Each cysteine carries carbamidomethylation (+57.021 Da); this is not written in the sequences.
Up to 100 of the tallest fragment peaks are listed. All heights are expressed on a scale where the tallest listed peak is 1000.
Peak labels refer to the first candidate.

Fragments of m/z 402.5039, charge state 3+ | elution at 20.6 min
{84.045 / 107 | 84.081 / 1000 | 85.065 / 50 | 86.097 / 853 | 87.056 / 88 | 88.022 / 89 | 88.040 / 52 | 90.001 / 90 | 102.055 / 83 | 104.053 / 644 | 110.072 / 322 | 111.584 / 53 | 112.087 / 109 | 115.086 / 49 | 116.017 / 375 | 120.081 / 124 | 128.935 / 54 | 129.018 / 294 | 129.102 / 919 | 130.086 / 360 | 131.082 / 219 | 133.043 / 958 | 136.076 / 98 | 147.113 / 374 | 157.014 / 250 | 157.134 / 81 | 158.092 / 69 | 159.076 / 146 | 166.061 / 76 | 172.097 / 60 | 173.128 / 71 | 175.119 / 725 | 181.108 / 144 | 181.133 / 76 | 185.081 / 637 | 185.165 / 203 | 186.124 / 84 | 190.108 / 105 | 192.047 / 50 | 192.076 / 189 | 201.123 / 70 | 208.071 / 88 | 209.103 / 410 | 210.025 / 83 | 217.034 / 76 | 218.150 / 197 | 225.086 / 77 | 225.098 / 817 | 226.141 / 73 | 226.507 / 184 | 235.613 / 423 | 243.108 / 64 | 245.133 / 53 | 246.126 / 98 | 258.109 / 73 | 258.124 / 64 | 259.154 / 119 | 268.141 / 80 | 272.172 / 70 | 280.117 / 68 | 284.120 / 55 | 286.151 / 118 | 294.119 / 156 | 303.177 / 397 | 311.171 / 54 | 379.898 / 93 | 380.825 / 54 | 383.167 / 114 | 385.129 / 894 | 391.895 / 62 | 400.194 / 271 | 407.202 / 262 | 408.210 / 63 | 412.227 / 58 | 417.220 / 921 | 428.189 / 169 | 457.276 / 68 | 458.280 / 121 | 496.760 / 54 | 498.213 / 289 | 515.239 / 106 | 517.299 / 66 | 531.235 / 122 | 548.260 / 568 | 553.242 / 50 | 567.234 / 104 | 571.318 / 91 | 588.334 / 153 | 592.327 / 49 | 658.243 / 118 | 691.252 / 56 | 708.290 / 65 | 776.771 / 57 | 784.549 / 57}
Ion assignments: y1 (175.119) | y2 (303.177) | y3 (417.220) | y4 (548.260) | y5 (708.290) | b2 (225.098) | b3 (385.129) | b4 (498.213) | b5 (658.243) | y1-NH3 (158.092) | y2-NH3 (286.151) | y3-NH3 (400.194) | y4-NH3 (531.235) | Q-NH3 immonium (84.045) | L/I immonium (86.097) | N immonium (87.056) | M immonium (104.053) | H immonium (110.072) | R-NH3 immonium (112.087) | C(cam) immonium (133.043)
Proposed sequence: SHCICMNQR (prob. 99%)
Error: -0.1 ppm | Cleavages seen: 7 of 8 | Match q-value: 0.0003 | Residues whose order the peaks leave open: S1-H2

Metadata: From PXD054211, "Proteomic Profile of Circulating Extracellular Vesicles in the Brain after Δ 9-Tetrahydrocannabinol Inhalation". Organism: Rattus norvegicus. CSF EVs isolated by size-exclusion columns, lysed in RIPA, chloroform/methanol precipitated, reduced, alkylated, trypsin digested, C18 desalted; nanoLC-MS/MS on Q Exactive HF-X with HCD, label-free quantitation, triplicate injections. Sample conditions: strain: Wistar; material: cerebrospinal fluid extracellular vesicles; extract: size-exclusion EV isolation, RIPA lysis, tryptic digest. The proteins had been digested by trypsin. For these measurements the instrument was Q Exactive HF-X.